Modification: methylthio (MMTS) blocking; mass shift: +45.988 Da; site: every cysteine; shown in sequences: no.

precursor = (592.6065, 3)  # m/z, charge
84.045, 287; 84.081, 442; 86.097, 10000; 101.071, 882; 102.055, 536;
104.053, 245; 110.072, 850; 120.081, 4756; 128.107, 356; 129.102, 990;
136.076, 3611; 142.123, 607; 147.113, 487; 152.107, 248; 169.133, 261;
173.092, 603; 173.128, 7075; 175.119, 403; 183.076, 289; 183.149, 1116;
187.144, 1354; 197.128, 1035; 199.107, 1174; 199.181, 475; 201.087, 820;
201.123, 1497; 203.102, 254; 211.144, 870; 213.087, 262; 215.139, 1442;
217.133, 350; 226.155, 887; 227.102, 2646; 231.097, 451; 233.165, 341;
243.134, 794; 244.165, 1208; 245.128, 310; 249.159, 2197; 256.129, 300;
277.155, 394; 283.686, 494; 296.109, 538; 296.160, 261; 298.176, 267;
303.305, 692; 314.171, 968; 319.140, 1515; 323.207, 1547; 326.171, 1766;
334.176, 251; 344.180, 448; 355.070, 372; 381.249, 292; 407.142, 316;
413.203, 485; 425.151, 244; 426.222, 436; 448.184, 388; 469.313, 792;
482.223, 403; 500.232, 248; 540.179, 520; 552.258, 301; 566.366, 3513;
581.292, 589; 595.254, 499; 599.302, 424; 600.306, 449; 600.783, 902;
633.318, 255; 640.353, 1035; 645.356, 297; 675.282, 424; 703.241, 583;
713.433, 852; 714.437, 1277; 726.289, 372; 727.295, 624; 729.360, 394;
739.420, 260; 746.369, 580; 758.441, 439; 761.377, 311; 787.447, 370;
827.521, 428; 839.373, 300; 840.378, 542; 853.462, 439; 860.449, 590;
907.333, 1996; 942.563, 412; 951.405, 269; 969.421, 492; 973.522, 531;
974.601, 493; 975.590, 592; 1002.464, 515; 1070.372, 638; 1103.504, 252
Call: EALICPTCNVTIHNR 99%
Modified residues: only the fixed ones | Monoisotopic mass: 1774.7987 Da | Bond coverage: 11 of 14 | Species: Mus musculus | Observed mass: 1774.798 Da | Stretches of unproven order: E1-A2, T11-I12, H13-N14
Fragment annotation: {"y1": 175.119, "y3": 426.222, "y5": 640.353, "y6": 739.420, "y7": 853.462, "y8": 1002.464, "y9": 1103.504, "y9++": 552.258, "y10++": 600.783, "y11++": 675.282, "b2": 201.087, "b3": 314.171, "b2-H2O": 183.076, "b3-H2O": 296.160, "a1": 102.055, "a2": 173.092, "E-H2O immonium": 84.045, "L/I immonium": 86.097, "H immonium": 110.072}
Likely interfering peptide: IYGFYDECK (2+, m/z 592.24): y1 147.113, b2 277.155, y2 296.109, b3 334.176, y3 425.151, y4 540.179, y5 703.241, y7 907.333

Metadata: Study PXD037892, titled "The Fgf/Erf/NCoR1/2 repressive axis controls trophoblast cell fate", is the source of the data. The sample comes from Mus musculus. Experimental condition: strain: TSGFP trophoblast stem cell line; material: trophoblast stem cells; genotype: Tbl1x-3xFlag overexpression; treatment: PD0325901; dose: 3 µM; extract: anti-FLAG co-immunoprecipitation of nuclear extract, on-bead digest; method: Q Exactive HF. Digestion of the proteins employed trypsin. The data were collected using HCD fragmentation.